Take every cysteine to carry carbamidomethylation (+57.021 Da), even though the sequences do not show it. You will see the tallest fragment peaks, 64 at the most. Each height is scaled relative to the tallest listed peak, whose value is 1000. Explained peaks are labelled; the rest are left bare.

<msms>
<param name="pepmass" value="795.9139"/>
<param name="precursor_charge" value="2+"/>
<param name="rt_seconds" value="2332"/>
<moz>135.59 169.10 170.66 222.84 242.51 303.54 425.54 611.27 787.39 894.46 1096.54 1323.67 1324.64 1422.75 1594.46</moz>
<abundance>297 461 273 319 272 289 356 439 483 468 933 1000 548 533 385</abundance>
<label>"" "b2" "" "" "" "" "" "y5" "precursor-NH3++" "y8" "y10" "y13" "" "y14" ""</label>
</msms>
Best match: APVGGIAMGLIYEDGK
Est. probability: 0.90
Mods: none
Molecular formula: C71H115N17O22S
Theoretical neutral mass: 1589.8123 Da
Matched intensity: 61%
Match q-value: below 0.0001
Source protein: Polyribonucleotide nucleotidyltransferase (pnp, A0A0D8FYI0)
Position in protein: 480-495
Protein's organism: Ferrimicrobium acidiphilum
Measured neutral mass: 1589.813 Da

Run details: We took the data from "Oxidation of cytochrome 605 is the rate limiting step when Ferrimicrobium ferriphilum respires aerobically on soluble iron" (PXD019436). organism=Ferrimicrobium acidiphilum DSM 19497. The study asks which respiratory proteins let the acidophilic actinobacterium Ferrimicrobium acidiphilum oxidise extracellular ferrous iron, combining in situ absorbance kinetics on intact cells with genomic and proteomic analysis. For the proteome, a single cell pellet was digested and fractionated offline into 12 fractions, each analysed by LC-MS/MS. Conditions of this sample: strain: DSM 19497; material: cells. Enzyme: trypsin. Instrument and fragmentation method: Orbitrap Fusion, HCD.